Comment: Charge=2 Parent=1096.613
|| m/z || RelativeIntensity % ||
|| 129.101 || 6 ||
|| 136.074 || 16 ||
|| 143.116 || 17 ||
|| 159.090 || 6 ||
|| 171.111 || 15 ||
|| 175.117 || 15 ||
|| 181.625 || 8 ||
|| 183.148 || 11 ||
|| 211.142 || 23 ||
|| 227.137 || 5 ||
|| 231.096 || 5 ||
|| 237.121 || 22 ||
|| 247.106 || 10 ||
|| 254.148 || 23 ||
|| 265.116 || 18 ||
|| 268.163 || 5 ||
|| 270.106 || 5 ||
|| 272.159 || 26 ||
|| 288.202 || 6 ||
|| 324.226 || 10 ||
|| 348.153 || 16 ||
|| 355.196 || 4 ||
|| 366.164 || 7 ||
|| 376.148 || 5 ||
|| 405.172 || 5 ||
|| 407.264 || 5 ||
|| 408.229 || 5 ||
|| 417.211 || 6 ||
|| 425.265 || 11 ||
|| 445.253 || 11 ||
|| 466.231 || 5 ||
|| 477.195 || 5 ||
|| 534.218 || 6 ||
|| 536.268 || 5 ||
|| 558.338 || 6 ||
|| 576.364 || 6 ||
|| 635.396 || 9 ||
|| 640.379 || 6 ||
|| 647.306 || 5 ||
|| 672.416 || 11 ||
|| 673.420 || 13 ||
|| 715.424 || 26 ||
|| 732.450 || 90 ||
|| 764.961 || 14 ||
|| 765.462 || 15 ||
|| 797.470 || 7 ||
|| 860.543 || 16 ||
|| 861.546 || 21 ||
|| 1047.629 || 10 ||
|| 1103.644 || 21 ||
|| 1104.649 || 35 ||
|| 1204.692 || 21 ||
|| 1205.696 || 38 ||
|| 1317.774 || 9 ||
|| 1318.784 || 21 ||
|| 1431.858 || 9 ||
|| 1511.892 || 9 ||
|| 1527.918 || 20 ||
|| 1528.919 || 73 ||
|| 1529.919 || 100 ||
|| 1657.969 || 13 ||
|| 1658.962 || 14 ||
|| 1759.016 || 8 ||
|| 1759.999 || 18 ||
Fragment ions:
y1: 175.117
y2: 288.202
y3: 425.265
y5: 635.396
y6: 732.450
y7: 860.543
y9: 1103.644
y10: 1204.692
y11: 1317.774
y13: 1527.918
b2: 171.111
b3: 272.159
b5: 536.268
y3-NH3: 408.229
y6-NH3: 715.424
b3-H2O: 254.148
b4-H2O: 417.211
b6-H2O: 647.306
a2: 143.116
internal PLL: 324.226
internal TYT-H2O: 348.153
internal TYT: 366.164
internal PPLH: 445.253
internal PPLHI: 558.338
Imm-Y: 136.074
Imm-W: 159.090
Proposed sequence: GITYTEPLLTGWKPPLHIR
Confidence: 99%
Not ruled out: none in contention
PTMs: none
Intensity explained: 41%
Cleavages seen: 13 of 18
Protein: DEAD-box ATP-dependent RNA helicase 35 (RH35, Q9LU46)
Location: 100-118
Stretches of unproven order: G1-I2, Y4-T5, P7-L8, G11-W12, P15-L16

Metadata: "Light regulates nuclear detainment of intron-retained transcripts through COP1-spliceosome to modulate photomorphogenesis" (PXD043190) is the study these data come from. The sample was taken from Arabidopsis thaliana. Recorded for this sample: genotype: DCS2 overexpression (YFP tag); treatment: immunoprecipitation bait DCS2 (YFP tag). Digestion of the proteins employed trypsin. Instrument: Orbitrap Fusion; fragmentation: HCD.